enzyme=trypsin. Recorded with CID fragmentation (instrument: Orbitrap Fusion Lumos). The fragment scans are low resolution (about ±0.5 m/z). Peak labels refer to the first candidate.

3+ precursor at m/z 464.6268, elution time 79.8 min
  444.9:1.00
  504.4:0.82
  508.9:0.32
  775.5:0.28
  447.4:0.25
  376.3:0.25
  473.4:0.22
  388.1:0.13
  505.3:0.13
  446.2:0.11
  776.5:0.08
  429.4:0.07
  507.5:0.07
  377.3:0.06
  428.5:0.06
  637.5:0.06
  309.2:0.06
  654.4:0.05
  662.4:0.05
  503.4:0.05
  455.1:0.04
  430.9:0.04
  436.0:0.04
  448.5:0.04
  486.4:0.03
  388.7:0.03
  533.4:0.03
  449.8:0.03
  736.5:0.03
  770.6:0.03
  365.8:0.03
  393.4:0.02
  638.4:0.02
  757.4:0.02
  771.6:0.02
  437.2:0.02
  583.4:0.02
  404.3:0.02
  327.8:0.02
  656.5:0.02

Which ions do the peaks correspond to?
376.3 y1, 447.4 y2, 504.4 y3, 365.8 y5++, 533.4 b3, 662.4 b4, 775.5 b5, 388.1 b5++, 444.9 b6++, 473.4 b7++, 429.4 y2-H2O, 486.4 y3-H2O, 448.5 y2 isotope, 776.5 b5 isotope

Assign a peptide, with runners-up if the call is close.
(+229.16)-FGVELIGAK(+229.16) - 99%